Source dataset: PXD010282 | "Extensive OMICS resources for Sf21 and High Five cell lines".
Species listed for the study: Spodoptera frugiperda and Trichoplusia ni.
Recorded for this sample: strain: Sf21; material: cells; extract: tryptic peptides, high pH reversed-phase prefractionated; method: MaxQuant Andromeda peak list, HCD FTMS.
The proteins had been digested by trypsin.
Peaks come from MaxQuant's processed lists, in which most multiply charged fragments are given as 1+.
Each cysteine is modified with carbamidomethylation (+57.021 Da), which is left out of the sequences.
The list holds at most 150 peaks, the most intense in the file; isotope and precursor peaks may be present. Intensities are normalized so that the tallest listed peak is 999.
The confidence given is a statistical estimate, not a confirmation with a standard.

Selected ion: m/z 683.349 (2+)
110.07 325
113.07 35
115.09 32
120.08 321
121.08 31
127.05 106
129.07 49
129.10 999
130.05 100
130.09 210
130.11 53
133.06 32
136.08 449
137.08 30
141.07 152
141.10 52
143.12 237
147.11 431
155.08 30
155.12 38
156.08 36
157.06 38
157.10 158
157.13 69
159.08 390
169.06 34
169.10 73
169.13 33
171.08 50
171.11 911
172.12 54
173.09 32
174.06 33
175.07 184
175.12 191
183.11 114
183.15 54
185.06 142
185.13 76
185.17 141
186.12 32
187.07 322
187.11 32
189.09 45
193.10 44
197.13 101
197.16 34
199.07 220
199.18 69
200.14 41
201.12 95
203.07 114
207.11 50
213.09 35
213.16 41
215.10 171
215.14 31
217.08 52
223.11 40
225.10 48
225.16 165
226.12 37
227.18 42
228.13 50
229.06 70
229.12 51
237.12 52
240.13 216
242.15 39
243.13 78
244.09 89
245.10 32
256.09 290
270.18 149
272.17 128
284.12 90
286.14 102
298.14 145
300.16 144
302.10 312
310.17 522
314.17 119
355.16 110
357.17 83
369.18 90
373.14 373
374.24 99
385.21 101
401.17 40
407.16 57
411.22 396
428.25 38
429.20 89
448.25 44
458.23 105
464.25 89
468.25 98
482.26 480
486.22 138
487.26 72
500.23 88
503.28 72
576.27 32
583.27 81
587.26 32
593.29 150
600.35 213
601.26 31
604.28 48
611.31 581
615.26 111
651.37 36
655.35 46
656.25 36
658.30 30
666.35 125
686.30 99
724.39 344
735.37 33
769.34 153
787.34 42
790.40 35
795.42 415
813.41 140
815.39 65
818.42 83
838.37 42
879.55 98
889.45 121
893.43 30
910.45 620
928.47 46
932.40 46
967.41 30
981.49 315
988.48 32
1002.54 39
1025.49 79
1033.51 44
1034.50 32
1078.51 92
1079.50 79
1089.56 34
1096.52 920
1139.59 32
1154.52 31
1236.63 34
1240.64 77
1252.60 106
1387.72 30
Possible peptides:
#1 LGVN[Deamidated]ADAIEATYK - secure, 99%
Monoisotopic mass: 1364.6824 Da; Matched intensity: 57%; Backbone bonds with an ion: 12 of 12; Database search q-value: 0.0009; Protein: Large ribosomal subunit protein uL18 (LOC118262797, A0A2H1W0H4); Organism: Spodoptera frugiperda; Order not fixed by the main ion series: none
Assignments: 147.11 [y1+], 310.17 [y2+], 411.22 [y3+], 482.26 [y4+], 611.31 [y5+], 724.39 [y6+], 795.42 [y7+], 910.45 [y8+], 981.49 [y9+], 1096.52 [y10+], 1252.60 [y12+], 171.11 [b2+], 270.18 [b3+], 385.21 [b4+], 129.10 [y1-H2O+], 130.09 [y1-NH3+], 464.25 [y4-H2O+], 593.29 [y5-H2O+], 893.43 [y8-NH3+], 1078.51 [y10-H2O+], 1079.50 [y10-NH3+], 143.12 [a2+], 155.08 [internal AT-H2O], 157.10 [internal GV], 157.13 [internal AI-CO], 159.08 [internal N[Deamidated]A-CO], 173.09 [internal AT], 185.13 [internal AI], 187.07 [internal N[Deamidated]A], 187.11 [internal VN[Deamidated]-CO], 215.10 [internal VN[Deamidated]], 243.13 [internal IE], 286.14 [internal VN[Deamidated]A], 300.16 [internal DAI], 302.10 [internal N[Deamidated]AD], 373.14 [internal N[Deamidated]ADA], 401.17 [internal VN[Deamidated]AD], 429.20 [internal DAIE], 136.08 [Y immonium], 130.11 [y1-H2O+ M+1], 137.08 [Y immonium M+1], 172.12 [b2+ M+1]